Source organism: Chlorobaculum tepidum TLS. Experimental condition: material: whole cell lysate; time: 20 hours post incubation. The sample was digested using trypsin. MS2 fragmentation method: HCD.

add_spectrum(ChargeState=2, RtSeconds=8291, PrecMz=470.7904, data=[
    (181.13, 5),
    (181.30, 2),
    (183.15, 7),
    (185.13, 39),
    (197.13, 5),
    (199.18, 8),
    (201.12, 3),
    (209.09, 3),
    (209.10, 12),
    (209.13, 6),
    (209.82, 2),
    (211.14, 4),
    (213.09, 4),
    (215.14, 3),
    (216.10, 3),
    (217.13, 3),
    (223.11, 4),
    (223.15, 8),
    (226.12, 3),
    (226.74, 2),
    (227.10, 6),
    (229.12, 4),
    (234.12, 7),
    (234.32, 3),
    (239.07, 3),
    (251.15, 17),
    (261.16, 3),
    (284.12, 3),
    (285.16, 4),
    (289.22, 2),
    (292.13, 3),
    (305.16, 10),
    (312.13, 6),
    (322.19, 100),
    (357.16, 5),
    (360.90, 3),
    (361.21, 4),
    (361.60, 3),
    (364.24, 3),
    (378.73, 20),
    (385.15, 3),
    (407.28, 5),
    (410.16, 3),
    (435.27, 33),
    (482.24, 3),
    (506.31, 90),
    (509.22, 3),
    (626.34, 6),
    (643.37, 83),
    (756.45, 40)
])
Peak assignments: b(2) at 185.13, int. HA at 209.10, int. LH-CO at 223.15, int. LH at 251.15, int. LF at 261.16, y(2)-NH3 at 305.16, y(2) at 322.19, int. LLH at 364.24, y(6)++ at 378.73, a(4) at 407.28, b(4) at 435.27, b(5) at 506.31, y(5)-NH3 at 626.34, y(5) at 643.37, y(6) at 756.45
Leading candidate: ALLHALFR (98%)
Mods: none; Molecular formula: C45H73N13O9; Error: +0.9 ppm; Matched intensity: 77%; Bonds covered: 5 of 7; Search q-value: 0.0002; Measured neutral mass: 939.566 Da; Cleavage: one end was not made by the enzyme